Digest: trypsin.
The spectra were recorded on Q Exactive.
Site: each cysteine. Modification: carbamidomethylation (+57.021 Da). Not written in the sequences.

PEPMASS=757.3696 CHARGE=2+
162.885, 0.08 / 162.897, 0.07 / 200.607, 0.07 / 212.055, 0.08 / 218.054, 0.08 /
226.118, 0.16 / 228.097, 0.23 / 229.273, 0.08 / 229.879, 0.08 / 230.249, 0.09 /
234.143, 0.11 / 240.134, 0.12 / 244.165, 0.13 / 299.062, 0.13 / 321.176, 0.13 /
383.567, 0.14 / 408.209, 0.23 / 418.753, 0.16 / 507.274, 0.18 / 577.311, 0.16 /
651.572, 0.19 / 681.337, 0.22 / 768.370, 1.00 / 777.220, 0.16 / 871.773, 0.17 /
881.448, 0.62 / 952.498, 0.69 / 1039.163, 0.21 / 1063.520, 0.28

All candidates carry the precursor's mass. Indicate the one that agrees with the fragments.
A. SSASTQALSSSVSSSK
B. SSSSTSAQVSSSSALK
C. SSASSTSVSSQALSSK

Option A, SSASTQALSSSVSSSK. Per candidate, the matched b and y ions number 8 for A, 0 for B and 2 for C.

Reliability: 0.99
Fragment ions:
- 234.143: y2+
- 321.176: y3+
- 408.209: y4+
- 507.274: y5+
- 681.337: y7+
- 768.370: y8+
- 881.448: y9+
- 952.498: y10+
- 1063.520: y11-NH3+
- 228.097: b3-H2O+